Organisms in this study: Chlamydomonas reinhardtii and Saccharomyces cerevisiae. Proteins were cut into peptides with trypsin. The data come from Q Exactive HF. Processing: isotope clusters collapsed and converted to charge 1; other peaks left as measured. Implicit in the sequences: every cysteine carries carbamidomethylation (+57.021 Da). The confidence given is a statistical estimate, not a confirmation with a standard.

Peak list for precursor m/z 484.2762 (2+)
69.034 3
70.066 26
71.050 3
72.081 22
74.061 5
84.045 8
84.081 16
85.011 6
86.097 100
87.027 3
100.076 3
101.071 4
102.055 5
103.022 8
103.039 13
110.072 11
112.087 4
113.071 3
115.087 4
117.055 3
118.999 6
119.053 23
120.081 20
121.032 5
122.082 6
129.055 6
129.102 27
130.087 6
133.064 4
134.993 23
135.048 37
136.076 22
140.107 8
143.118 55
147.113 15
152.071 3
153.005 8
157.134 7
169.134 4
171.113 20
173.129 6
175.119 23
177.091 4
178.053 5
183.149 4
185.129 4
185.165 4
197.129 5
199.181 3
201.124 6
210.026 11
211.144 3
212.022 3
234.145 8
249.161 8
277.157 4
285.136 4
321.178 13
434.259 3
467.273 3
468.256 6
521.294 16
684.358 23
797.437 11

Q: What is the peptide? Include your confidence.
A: GIIYSLSSK (very strong, 99%)

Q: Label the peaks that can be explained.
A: 86.097 (imm. L/I), 143.118 (a(2)), 129.102 (y(1)-H2O), 684.358 (y(6)), 136.076 (imm. Y), 171.113 (b(2)), 84.081 (imm. K-NH3), 521.294 (y(5)), 147.113 (y(1)), 321.178 (y(3)), 797.437 (y(7)), 234.145 (y(2)), 130.087 (y(1)-NH3), 434.259 (y(4))